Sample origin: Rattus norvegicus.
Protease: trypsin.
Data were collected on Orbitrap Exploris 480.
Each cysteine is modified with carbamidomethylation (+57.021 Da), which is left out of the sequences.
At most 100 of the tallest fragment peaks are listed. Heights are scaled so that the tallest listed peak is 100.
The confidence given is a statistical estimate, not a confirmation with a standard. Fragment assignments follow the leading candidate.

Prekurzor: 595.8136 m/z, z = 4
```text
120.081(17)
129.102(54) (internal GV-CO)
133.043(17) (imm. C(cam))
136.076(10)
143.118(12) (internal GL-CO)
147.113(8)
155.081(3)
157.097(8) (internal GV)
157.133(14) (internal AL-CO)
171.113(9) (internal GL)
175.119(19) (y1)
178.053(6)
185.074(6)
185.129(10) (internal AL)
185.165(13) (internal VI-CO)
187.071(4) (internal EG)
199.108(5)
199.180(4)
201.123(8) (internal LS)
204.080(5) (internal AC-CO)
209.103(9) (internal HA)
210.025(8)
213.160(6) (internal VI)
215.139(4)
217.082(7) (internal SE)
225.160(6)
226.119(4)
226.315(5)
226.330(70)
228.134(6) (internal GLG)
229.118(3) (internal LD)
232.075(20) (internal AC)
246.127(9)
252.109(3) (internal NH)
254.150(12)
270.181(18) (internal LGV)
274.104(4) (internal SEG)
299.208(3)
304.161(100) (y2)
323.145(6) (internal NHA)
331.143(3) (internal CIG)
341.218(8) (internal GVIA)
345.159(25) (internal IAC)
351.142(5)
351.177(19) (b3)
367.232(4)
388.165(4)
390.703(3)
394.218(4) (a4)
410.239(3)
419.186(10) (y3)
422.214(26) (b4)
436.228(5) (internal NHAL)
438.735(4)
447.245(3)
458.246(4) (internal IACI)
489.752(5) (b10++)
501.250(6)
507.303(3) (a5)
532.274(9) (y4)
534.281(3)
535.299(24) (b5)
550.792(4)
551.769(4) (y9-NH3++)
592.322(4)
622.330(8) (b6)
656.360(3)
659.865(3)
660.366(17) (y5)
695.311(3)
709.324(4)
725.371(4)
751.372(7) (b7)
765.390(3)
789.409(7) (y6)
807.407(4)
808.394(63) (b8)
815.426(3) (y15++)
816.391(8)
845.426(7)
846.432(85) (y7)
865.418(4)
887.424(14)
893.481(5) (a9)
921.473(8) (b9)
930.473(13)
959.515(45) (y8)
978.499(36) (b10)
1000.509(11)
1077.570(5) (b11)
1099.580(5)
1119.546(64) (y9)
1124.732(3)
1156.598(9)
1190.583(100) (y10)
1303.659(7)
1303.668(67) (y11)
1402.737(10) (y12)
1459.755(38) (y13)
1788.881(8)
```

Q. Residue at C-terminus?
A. Arginine, i.e. R.

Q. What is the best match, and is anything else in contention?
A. VNHALSEGLGVIACIGEKLDER (prob. 99%)

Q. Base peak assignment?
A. What appears at m/z 1190.583 is y10, namely the last 10 residues (ACIGEKLDER), charge 1+.